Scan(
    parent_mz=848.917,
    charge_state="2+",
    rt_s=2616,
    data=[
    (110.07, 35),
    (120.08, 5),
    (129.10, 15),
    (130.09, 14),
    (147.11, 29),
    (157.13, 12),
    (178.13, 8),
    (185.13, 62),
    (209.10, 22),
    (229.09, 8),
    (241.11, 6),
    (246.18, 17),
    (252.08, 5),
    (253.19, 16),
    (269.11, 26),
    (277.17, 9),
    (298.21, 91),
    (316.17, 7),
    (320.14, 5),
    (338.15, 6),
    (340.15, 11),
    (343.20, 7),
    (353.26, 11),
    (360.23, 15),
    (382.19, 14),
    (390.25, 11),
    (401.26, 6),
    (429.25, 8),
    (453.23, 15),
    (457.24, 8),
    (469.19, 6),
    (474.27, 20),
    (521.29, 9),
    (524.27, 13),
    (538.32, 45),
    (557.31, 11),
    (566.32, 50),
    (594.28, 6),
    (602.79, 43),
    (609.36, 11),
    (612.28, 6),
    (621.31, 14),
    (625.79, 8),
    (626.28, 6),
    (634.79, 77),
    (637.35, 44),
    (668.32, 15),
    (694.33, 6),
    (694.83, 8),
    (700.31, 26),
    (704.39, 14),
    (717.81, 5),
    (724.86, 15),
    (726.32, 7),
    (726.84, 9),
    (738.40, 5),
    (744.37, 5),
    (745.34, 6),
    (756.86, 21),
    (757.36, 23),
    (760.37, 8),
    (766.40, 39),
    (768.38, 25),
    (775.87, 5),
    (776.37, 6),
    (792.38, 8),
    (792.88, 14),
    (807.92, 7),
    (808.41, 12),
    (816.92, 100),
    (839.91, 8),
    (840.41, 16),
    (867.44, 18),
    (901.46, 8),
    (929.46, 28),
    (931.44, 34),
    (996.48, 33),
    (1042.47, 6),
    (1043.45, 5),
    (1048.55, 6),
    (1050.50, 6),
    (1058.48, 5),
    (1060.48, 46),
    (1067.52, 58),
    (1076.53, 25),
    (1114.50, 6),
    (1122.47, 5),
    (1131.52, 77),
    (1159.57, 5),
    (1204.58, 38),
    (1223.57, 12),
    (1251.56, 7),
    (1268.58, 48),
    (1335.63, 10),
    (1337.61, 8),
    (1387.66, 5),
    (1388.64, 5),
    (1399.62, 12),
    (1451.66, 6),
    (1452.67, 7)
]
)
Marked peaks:
147.11 → y1
246.18 → y2
360.23 → y3
474.27 → y4
621.31 → y5
768.38 → y6
931.44 → y7
1060.48 → y8
1131.52 → y9
1268.58 → y10
634.79 → y10^2
1399.62 → y11
700.31 → y11^2
756.86 → y12^2
792.38 → y13^2
185.13 → b2
298.21 → b3
429.25 → b4
566.32 → b5
637.35 → b6
766.40 → b7
929.46 → b8
1076.53 → b9
1223.57 → b10
612.28 → b10^2
1337.61 → b11
1451.66 → b12
726.32 → b12^2
775.87 → b13^2
129.10 → y1-18
130.09 → y1-17
343.20 → y3-17
457.24 → y4-17
557.31 → y5-64
867.44 → y7-64
996.48 → y8-64
1042.47 → y8-18
1043.45 → y8-17
1067.52 → y9-64
1114.50 → y9-17
1204.58 → y10-64
1251.56 → y10-17
602.79 → y10-64^2
625.79 → y10-18^2
626.28 → y10-17^2
1335.63 → y11-64
668.32 → y11-64^2
724.86 → y12-64^2
760.37 → y13-64^2
1159.57 → b10-64
1387.66 → b12-64
717.81 → b12-17^2
157.13 → a2
401.26 → a4
538.32 → a5
609.36 → a6
738.40 → a7
901.46 → a8
816.92 → precursor-64^2
839.91 → precursor-18^2
840.41 → precursor-17^2
209.10 → internal HA
229.09 → internal NN
241.11 → internal MH-28
269.11 → internal MH
316.17 → internal ALM
320.14 → internal HAE-18
338.15 → internal HAE
340.15 → internal MHA
382.19 → internal LMH
453.23 → internal ALMH
469.19 → internal MHAE
110.07 → H immonium
120.08 → F immonium
757.36 → y12^2 iso1
776.37 → b13^2 iso1
792.88 → y13^2 iso1
1452.67 → b12 iso1
Potential peptides:
1) LALMHAEYFM(+15.99)NNVK 99%
Backbone bonds with an ion: 13 of 13
From protein: Kelch-like protein 10 (KLHL10, Q6JEL2)
Residues: 231-244
Neutral mass: 1695.819 Da
Order taken from the database: none

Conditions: Source species: Homo sapiens. The peptides result from digestion with trypsin. Fragmentation: HCD.